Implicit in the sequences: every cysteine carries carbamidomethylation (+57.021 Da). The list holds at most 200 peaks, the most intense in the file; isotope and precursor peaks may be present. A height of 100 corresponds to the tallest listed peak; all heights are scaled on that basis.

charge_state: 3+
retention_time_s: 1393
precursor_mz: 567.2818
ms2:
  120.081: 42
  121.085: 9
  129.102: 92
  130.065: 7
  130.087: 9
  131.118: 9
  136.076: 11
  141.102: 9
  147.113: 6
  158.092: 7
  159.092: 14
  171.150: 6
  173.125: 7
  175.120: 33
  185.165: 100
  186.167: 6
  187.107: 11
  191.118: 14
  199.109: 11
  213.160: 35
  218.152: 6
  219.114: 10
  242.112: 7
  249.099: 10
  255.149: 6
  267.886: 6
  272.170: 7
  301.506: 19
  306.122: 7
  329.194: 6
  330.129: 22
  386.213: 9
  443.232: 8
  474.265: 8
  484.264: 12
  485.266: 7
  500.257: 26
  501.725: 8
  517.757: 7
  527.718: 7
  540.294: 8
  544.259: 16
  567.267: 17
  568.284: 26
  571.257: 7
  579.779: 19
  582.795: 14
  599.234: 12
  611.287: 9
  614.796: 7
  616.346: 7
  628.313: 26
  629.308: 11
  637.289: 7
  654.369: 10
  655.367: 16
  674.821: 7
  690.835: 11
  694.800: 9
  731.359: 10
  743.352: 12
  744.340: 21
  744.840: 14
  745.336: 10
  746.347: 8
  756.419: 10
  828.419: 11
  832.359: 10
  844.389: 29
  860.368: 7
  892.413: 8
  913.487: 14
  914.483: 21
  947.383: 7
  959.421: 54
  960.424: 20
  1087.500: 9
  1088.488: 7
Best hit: LVVDDAKDTDQGGGGPR [99%]
PTMs: none
Chemical formula: C69H114N22O28
Theoretical neutral mass: 1698.8173 Da
Intensity explained: 47%
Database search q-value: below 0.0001
Observed mass: 1698.824 Da
Identified fragments: 158.092 y(1)-17, 175.120 y(1), 185.165 a(2), 186.167 a(2) iso1, 213.160 b(2), 255.149 y(2)-17, 272.170 y(2), 329.194 y(3), 330.129 internal VDD, 386.213 y(4), 443.232 y(5), 500.257 y(6), 544.259 y(11)^2, 571.257 y(12)-17^2, 579.779 y(12)^2, 611.287 y(7)-17, 628.313 y(7), 629.308 b(12)^2, 637.289 y(13)^2, 694.800 y(14)^2, 743.352 y(8), 744.340 y(15)^2, 744.840 y(15)^2 iso1, 745.336 y(15)^2 iso2, 844.389 y(9), 959.421 y(10), 960.424 y(10) iso1, 1087.500 y(11)

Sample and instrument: Biological source: Streptomyces peucetius subsp. caesius. Protease for the digest: trypsin. The measurements used Q Exactive HF as the mass spectrometer and HCD for fragmentation.